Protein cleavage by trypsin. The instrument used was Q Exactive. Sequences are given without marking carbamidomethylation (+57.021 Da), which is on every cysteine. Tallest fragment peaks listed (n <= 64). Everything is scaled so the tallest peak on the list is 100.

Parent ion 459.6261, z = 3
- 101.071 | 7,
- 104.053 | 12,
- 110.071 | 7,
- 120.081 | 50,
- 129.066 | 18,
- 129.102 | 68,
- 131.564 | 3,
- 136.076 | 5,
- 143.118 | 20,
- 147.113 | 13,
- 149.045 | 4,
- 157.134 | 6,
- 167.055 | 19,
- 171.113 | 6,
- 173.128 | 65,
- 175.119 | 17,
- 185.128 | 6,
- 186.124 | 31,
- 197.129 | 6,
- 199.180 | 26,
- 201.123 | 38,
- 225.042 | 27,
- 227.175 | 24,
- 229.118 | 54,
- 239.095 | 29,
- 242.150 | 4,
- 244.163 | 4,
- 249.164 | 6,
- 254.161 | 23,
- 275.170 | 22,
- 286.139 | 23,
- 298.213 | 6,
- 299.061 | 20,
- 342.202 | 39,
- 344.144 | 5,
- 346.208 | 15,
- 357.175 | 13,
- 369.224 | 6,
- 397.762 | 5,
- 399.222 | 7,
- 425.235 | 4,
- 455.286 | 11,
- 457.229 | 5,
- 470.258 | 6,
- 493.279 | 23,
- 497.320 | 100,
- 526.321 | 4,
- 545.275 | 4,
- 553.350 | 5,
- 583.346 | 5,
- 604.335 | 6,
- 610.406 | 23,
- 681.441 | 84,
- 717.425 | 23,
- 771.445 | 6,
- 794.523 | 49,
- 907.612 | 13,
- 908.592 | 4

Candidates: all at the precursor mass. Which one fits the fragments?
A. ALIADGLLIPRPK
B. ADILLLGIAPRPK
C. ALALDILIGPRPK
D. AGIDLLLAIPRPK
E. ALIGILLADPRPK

The answer is AGIDLLLAIPRPK, option D. In terms of matched b and y ions, the counts are 7 for A, 6 for B, 5 for C, 14 for D and 8 for E.

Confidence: 99%
Assignments: 147.113 is y(1)+ +K, 244.163 is y(2)+ +P, 497.320 is y(4)+ +PR, 249.164 is y(4)++, 610.406 is y(5)+ +I, 681.441 is y(6)+ +A, 794.523 is y(7)+ +L, 397.762 is y(7)++, 907.612 is y(8)+ +L, 129.066 is b(2)+ +AG, 242.150 is b(3)+ +I, 357.175 is b(4)+ +D, 470.258 is b(5)+ +L, 583.346 is b(6)+ +L, 129.102 is y(1)-H2O+, 101.071 is a(2)+, 286.139 is int(GID), 298.213 is int(LLA), 342.202 is int(IDL), 399.222 is int(GIDL), 455.286 is int(IDLL)
Apparently also in the isolation window: LLKDVMAIFAGKA (3+), giving 227.175 is b(2)+, 275.170 is y(3)+, 346.208 is y(4)+, 493.279 is y(5)+, 771.445 is b(7)+